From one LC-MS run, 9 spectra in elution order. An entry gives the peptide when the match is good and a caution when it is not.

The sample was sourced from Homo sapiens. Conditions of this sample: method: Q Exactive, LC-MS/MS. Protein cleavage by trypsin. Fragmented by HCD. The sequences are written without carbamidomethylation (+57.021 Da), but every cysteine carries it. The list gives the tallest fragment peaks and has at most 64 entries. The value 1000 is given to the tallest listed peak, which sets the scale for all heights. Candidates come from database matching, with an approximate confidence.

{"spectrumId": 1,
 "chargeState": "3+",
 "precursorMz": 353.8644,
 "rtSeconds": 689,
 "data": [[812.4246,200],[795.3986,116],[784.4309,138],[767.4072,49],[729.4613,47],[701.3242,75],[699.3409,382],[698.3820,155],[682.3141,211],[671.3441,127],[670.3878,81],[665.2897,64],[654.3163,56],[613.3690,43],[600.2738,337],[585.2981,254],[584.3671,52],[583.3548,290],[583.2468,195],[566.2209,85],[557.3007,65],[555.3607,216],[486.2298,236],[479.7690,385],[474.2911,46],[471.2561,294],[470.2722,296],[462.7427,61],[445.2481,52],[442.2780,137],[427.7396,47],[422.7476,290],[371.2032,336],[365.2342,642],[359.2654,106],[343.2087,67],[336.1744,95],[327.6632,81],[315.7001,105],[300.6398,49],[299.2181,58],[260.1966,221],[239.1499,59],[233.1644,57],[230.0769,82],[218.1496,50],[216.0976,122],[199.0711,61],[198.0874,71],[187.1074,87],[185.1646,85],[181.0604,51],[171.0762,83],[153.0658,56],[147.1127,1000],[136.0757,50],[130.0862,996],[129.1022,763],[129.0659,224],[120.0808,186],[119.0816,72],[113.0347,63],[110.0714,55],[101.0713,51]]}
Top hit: TNDVRDVIK
Estimated confidence: 0.99
PTMs: none
Mass error: -0.6 ppm
Intensity explained: 56%
Taxon: Homo sapiens
Peak assignments: 129.10: y1-H2O | 130.09: y1-NH3 | 147.11: y1 | 198.09: b2-H2O | 199.07: b2-NH3 | 216.10: b2 | 230.08: internal ND | 260.20: y2 | 315.70: y5(2+) | 359.27: y3 | 365.23: y6(2+) | 371.20: internal DVR | 422.75: y7(2+) | 470.27: internal VRDV | 471.26: y8-NH3(2+) | 474.29: y4 | 479.77: y8(2+) | 486.23: internal DVRD | 613.37: y5-NH3 | 701.32: b6 | 729.46: y6

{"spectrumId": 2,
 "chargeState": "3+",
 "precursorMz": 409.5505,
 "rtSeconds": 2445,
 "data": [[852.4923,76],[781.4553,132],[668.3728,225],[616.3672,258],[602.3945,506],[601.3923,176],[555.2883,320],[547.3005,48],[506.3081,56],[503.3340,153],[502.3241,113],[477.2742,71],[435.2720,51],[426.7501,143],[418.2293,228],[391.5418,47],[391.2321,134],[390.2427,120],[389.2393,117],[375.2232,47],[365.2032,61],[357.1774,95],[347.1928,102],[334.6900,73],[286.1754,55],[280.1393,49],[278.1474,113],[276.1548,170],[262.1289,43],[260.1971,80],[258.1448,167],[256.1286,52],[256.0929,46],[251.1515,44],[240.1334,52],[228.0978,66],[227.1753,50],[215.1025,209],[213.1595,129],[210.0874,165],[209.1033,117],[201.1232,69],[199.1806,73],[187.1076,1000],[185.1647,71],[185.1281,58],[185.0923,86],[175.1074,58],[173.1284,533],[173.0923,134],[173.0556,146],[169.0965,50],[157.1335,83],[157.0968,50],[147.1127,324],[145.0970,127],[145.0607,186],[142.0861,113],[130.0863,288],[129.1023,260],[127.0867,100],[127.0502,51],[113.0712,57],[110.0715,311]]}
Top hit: N(deam)GTTALIHAAEK
Estimated confidence: 0.99
PTMs: deamidation on N1
Mass error: -0.5 ppm
Intensity explained: 40%
Taxon: Homo sapiens
Peak assignments: 110.07: imm(H) | 129.10: y1-H2O | 130.09: y1-NH3 | 145.06: a2 | 147.11: y1 | 173.06: b2 | 256.09: b3-H2O | 258.14: y2-H2O | 276.15: y2 | 278.15: y5(2+) | 280.14: internal HAA | 286.18: internal TAL | 334.69: y6(2+) | 347.19: y3 | 391.23: y7(2+) | 418.23: y4 | 426.75: y8(2+) | 435.27: internal ALIH | 477.27: y9(2+) | 547.30: y11-H2O(2+) | 555.29: y5 | 668.37: y6 | 781.46: y7 | 852.49: y8

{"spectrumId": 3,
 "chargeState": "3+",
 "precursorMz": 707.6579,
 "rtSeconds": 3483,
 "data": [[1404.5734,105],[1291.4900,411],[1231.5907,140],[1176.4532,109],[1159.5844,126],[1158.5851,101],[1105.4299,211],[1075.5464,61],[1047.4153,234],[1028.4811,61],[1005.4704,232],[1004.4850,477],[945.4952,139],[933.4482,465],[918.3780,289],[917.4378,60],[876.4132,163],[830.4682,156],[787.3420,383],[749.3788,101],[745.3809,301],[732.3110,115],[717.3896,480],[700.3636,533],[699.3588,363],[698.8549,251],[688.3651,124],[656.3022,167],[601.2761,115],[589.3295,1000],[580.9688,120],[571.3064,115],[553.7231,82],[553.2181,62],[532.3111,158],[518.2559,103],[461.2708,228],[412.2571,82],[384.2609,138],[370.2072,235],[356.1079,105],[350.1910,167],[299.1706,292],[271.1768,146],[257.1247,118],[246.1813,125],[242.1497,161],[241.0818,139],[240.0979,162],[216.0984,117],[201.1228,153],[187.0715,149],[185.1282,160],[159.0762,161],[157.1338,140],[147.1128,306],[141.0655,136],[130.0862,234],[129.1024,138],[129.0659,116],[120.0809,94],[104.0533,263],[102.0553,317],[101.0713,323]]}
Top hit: GEPRSEMMEEDLQGASQVK
Estimated confidence: 0.99
PTMs: none
Mass error: +0.2 ppm
Intensity explained: 60%
Taxon: Homo sapiens
Peak assignments: 101.07: imm(Q) | 102.06: imm(E) | 104.05: imm(M) | 129.07: internal GA | 129.10: y1-H2O | 130.09: y1-NH3 | 147.11: y1 | 159.08: a2 | 187.07: b2 | 216.10: internal SQ | 242.15: internal LQ | 246.18: y2 | 257.12: internal QGA | 299.17: internal LQG | 350.19: y7-H2O(2+) | 370.21: internal LQGA | 461.27: y4 | 532.31: y5 | 589.33: y6 | 601.28: internal PRSEM | 656.30: b6 | 700.36: y7-NH3 | 717.39: y7 | 732.31: internal PRSEMM | 787.34: b7 | 830.47: y8 | 918.38: b8 | 945.50: y9 | 1047.42: b9 | 1176.45: b10 | 1291.49: b11 | 1404.57: b12

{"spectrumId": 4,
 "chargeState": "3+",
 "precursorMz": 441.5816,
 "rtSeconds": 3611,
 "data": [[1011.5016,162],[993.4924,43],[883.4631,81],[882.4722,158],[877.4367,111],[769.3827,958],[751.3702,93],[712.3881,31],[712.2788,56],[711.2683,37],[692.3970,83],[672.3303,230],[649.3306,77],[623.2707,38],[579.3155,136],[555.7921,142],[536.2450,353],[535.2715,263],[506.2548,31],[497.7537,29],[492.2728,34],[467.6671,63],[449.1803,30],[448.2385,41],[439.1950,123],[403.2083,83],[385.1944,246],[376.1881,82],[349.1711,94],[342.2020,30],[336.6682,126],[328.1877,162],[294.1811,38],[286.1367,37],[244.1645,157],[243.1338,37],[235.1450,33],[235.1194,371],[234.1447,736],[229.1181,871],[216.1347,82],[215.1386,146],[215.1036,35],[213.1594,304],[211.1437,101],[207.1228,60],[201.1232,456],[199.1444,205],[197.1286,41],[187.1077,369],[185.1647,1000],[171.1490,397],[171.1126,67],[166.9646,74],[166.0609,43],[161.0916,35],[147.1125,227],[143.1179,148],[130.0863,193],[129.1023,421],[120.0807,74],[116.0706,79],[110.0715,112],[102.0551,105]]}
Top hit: IVVELPHSVN(deam)SK
Estimated confidence: 0.99
PTMs: deamidation on N10
Mass error: -0.9 ppm
Intensity explained: 85%
Taxon: Homo sapiens
Peak assignments: 102.06: imm(E) | 110.07: imm(H) | 129.10: y1-H2O | 130.09: y1-NH3 | 147.11: y1 | 171.15: internal VV-CO | 185.16: a2 | 187.11: internal SV | 199.14: internal VV | 201.12: internal VE-CO | 207.12: internal PH-CO | 211.14: internal LP | 213.16: b2 | 215.10: internal VN(deam) | 215.14: internal EL-CO | 216.13: y2-H2O | 229.12: internal VE | 234.14: y2 | 235.12: internal PH | 243.13: internal EL | 328.19: internal VVE | 336.67: y6(2+) | 342.20: internal VEL | 349.17: y3 | 376.19: y7-H2O(2+) | 385.19: y7(2+) | 439.20: internal HSVN(deam) | 448.24: y4 | 506.25: y9(2+) | 535.27: y5 | 536.25: internal PHSVN(deam) | 555.79: y10(2+) | 672.33: y6 | 751.37: y7-H2O | 769.38: y7 | 882.47: y8 | 993.49: y9-H2O | 1011.50: y9

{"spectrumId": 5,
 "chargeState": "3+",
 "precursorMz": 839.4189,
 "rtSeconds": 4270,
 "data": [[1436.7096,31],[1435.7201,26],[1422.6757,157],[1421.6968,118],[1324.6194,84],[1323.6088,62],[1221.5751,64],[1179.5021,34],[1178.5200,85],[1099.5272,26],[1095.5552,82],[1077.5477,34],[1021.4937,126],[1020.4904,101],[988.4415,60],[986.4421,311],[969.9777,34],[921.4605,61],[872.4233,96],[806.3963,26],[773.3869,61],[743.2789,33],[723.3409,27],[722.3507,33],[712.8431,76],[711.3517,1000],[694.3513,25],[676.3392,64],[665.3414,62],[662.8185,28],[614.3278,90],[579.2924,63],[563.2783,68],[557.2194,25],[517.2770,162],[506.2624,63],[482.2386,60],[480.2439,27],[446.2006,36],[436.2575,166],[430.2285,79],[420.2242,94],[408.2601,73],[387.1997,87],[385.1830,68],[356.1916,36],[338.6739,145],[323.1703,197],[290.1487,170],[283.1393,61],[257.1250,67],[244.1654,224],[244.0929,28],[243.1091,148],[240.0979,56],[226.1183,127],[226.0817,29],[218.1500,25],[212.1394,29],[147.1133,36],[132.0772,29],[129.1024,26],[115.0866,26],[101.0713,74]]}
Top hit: QQQPPPPPPQPPQIPEGSADGEPK
Estimated confidence: 0.99
PTMs: none
Mass error: +0.2 ppm
Intensity explained: 62%
Taxon: Homo sapiens
Peak assignments: 101.07: a1 | 129.10: y1-H2O | 147.11: y1 | 226.12: internal QP | 240.10: b2-NH3 | 244.09: internal ADG | 244.17: y2 | 257.13: b2 | 323.17: internal QPP | 385.18: b3 | 420.22: internal QPPP | 430.23: y4 | 436.26: internal PPQI | 482.24: b4 | 517.28: internal PPPPQ | 557.22: internal PEGSAD | 579.29: b5 | 614.33: internal PPPPPQ | 662.82: y13(2+) | 676.34: b6 | 711.35: y14(2+) | 773.39: b7 | 872.42: y17(2+) | 986.44: y10 | 1077.55: b10-H2O | 1095.56: b10 | 1099.53: y11 | 1324.62: y13 | 1421.70: y14

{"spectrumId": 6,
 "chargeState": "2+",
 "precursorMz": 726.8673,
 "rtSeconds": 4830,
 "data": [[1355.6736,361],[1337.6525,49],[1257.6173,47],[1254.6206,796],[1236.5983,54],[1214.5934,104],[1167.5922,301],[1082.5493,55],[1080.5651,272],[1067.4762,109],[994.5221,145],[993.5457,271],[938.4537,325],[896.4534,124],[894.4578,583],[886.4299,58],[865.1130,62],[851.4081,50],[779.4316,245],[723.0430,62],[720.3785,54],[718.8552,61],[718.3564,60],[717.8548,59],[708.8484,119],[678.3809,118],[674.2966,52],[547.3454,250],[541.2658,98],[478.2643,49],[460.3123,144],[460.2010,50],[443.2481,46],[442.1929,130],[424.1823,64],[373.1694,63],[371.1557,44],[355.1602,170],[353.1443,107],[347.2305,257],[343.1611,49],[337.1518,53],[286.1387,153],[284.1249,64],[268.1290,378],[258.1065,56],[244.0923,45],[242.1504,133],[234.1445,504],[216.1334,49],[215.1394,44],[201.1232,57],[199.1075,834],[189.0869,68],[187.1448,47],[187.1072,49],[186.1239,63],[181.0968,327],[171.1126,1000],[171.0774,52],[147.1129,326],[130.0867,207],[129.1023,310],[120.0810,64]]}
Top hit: PTSSSVDTMSLLSK
Estimated confidence: 0.99
PTMs: none
Mass error: +1.6 ppm
Intensity explained: 77%
Taxon: Homo sapiens
Peak assignments: 129.10: y1-H2O | 130.09: y1-NH3 | 147.11: y1 | 171.08: internal TS-H2O | 171.11: a2 | 181.10: b2-H2O | 187.11: internal SV | 189.09: internal TS | 199.11: b2 | 201.12: internal SL | 216.13: y2-H2O | 234.14: y2 | 268.13: b3-H2O | 286.14: b3 | 347.23: y3 | 355.16: b4-H2O | 373.17: b4 | 442.19: b5-H2O | 460.20: b5 | 460.31: y4 | 541.27: b6-H2O | 547.35: y5 | 674.30: b7 | 678.38: y6 | 717.85: p-H2O(2+) | 718.36: p-NH3(2+) | 718.86: p-NH3(2+) 13C | 779.43: y7 | 894.46: y8 | 1080.57: y10 | 1167.59: y11 | 1236.60: y12-H2O | 1254.62: y12 | 1337.65: y13-H2O | 1355.67: y13

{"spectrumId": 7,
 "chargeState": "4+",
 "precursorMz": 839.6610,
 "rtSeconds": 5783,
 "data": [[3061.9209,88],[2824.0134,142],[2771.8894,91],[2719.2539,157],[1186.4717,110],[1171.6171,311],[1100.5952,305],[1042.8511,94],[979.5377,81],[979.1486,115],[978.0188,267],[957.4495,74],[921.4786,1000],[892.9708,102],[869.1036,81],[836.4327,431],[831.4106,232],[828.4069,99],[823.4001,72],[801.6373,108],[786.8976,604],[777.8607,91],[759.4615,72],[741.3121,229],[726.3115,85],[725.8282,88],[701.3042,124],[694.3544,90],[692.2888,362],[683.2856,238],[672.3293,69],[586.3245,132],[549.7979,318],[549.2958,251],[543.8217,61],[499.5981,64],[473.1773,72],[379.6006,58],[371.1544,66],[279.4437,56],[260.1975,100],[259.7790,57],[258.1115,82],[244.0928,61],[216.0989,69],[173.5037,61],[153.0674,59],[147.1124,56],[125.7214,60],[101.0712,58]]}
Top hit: ETEQDRPSQN(deam)NTIGLVGQTDAPEVTREELK
Estimated confidence: 0.40
Lower-ranked matches: ETEQDRPSQNN(deam)TIGLVGQTDAPEVTREELK (prob. 0.25); ETEQDRPSQ(deam)NNTIGLVGQTDAPEVTREELK (prob. 0.20)
Taxon: Homo sapiens
Peak assignments under the best match: 101.07: imm(Q) | 147.11: y1 | 216.10: internal SQ | 244.09: internal QD | 260.20: y2 | 371.15: b6-H2O(2+) | 586.32: y10(2+) | 692.29: b12-H2O(2+) | 694.35: y12(2+) | 701.30: b12(2+) | 741.31: b6-H2O | 786.90: y14(2+) | 836.43: y15(2+) | 892.97: y16(2+) | 921.48: y17(2+) | 978.02: y18(2+) | 1100.60: y9 | 1171.62: y10

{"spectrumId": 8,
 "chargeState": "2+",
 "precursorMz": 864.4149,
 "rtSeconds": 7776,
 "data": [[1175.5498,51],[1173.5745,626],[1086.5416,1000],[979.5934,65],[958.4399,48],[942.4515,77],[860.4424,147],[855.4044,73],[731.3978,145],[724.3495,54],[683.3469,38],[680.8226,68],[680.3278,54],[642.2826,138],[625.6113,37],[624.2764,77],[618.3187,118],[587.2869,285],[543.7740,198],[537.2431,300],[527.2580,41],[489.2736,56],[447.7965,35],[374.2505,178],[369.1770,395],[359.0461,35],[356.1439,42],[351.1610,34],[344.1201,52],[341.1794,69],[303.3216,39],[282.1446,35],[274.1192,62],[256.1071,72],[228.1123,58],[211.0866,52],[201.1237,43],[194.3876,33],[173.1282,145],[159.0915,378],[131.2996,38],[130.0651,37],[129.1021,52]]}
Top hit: (pyro)-QGISWSPEEIEDARK
Estimated confidence: 0.99
PTMs: cyclisation to pyroglutamate on the N-terminus
Mass error: -0.6 ppm
Intensity explained: 85%
Taxon: Homo sapiens
Peak assignments: 129.10: y1-H2O | 159.09: imm(W) | 173.13: internal IS-CO | 201.12: internal IS | 256.11: internal SW-H2O | 274.12: internal SW | 282.14: b3 | 341.18: a4 | 351.16: b4-H2O | 356.14: internal PEE | 369.18: b4 | 374.25: y3 | 489.27: y4 | 537.24: b5-H2O | 543.77: y9(2+) | 587.29: y10(2+) | 618.32: y5 | 624.28: b6-H2O | 642.28: b6 | 680.33: y11(2+) | 731.40: y6 | 855.40: p-H2O(2+) | 860.44: y7 | 1086.54: y9 | 1173.57: y10

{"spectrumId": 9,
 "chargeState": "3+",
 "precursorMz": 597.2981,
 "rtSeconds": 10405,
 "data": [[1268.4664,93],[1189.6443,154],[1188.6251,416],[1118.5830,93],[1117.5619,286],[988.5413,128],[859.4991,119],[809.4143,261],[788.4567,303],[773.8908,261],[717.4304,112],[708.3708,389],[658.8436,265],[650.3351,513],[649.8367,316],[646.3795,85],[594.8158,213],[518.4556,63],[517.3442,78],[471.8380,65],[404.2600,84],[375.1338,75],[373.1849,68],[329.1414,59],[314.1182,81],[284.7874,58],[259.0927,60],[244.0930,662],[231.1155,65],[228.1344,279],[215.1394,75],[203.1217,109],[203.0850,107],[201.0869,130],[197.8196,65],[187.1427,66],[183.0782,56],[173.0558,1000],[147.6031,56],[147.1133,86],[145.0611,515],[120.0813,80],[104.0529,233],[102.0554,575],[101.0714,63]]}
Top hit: (carb)-EAMVQAEEAAAEITRK
Estimated confidence: 0.99
PTMs: carbamylation on the N-terminus
Mass error: +2.7 ppm
Intensity explained: 86%
Taxon: Homo sapiens
Peak assignments: 101.07: imm(Q) | 102.06: imm(E) | 104.05: imm(M) | 145.06: a1 | 147.11: y1 | 173.06: b1 | 183.08: internal AE-H2O | 187.14: internal IT-CO | 201.09: internal AE | 203.09: internal AM | 203.12: internal MV-CO | 215.14: internal IT | 228.13: internal VQ | 231.12: internal MV | 244.09: b2 | 259.09: internal EE | 375.13: b3 | 404.26: y3 | 517.34: y4 | 594.82: y11(2+) | 646.38: y5 | 649.84: y12-H2O(2+) | 650.34: y12-NH3(2+) | 658.84: y12(2+) | 708.37: y13(2+) | 717.43: y6 | 773.89: y14(2+) | 788.46: y7 | 809.41: y15(2+) | 859.50: y8 | 988.54: y9 | 1188.63: y11